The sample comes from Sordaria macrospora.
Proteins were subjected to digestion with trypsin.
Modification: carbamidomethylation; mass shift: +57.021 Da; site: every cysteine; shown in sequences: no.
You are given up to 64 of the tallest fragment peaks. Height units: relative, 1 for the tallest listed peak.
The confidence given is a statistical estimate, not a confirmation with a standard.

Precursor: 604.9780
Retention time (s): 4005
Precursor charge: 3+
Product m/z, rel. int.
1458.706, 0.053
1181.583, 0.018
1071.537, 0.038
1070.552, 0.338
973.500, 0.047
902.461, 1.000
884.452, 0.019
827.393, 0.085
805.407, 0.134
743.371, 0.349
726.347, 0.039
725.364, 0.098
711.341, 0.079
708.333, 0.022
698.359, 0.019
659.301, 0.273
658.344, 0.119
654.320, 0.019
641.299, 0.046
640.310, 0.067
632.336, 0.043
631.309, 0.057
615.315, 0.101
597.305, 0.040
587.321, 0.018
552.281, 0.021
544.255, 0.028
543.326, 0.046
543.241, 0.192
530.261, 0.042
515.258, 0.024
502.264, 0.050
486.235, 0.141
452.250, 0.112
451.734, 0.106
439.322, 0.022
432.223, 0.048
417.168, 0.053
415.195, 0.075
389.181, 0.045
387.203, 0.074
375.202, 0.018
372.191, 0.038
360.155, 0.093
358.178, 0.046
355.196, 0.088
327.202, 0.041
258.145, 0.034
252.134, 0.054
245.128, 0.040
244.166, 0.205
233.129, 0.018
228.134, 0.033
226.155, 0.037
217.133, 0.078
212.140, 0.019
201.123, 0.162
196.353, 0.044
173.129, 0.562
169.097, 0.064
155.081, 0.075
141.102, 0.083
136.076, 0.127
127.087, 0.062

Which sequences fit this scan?
1. SIGPPYQPAPFDGLEPK: 99%

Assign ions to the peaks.
902.461 [y8], 173.129 [a2], 743.371 [b7], 1070.552 [y10], 659.301 [internal PFDGLE], 244.166 [y2], 201.123 [b2], 486.235 [internal PPYQ], 805.407 [y7], 136.076 [imm(Y)], 658.344 [y6], 452.250 [b5], 451.734 [y8 2+], 615.315 [b6], 725.364 [b7-H2O], 360.155 [internal PFD], 355.196 [b4], 141.102 [internal PA-CO], 217.133 [internal PF-CO], 415.195 [internal GPPY], 155.081 [internal GP], 169.097 [internal PA], 127.087 [internal GP-CO], 252.134 [internal GPP], 973.500 [y9], 358.178 [internal PPY], 389.181 [internal PYQ], 530.261 [internal PFDGL], 327.202 [a4], 597.305 [b6-H2O], 245.128 [internal PF], 726.347 [b7-NH3], 226.155 [y2-H2O], 258.145 [b3], 654.320 [internal PPYQPA], 884.452 [y8-H2O], 1181.583 [y11-NH3], 587.321 [a6]

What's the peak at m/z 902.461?
The annotation at m/z 902.461 is y8, which stands for the last 8 residues (PFDGLEPK), charge 1+.

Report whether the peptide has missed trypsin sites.
There are none.

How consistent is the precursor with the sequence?
Computed m/z 604.9771, giving +1.5 ppm error.

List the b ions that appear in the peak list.
b2, b3, b4, b5, b6 and b7.